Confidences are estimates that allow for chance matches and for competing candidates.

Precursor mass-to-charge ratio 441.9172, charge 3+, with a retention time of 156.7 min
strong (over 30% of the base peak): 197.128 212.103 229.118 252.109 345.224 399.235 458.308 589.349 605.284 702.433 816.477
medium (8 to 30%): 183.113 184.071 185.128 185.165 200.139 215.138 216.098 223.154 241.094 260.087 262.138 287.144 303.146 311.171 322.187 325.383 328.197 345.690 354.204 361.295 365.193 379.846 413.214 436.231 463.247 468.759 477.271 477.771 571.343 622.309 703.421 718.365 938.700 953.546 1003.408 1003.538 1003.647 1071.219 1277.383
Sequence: WAIHNIMLGLR
Match probability: 99%
Elemental formula: C61H98N18O13S
Monoisotopic mass: 1322.7281 Da
Mass error: +1.2 ppm
Bond coverage: 6 of 10
Species: Chlorobaculum tepidum
Measured neutral mass: 1322.730 Da
Interpreted peaks:
mz,ion
345.22,y3 +GLR
458.31,y4 +L
589.35,y5 +M
702.43,y6 +I
816.48,y7 +N
477.27,y8++ +H
622.31,b5
328.20,y3-NH3
468.76,y8-NH3++
605.28,b5-NH3
303.15,b5-NH3++
718.37,b6-NH3
185.13,internal-AI
252.11,internal-HN
322.19,internal-AIH
365.19,internal-IHN
436.23,internal-AIHN
477.77,y8++ isotope

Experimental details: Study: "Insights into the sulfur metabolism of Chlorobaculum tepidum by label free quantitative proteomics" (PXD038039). Material from Chlorobaculum tepidum TLS was analysed. Conditions of this sample: material: whole cell lysate; time: 40 hours post incubation. Proteolysis was carried out with trypsin. Frag. method: HCD.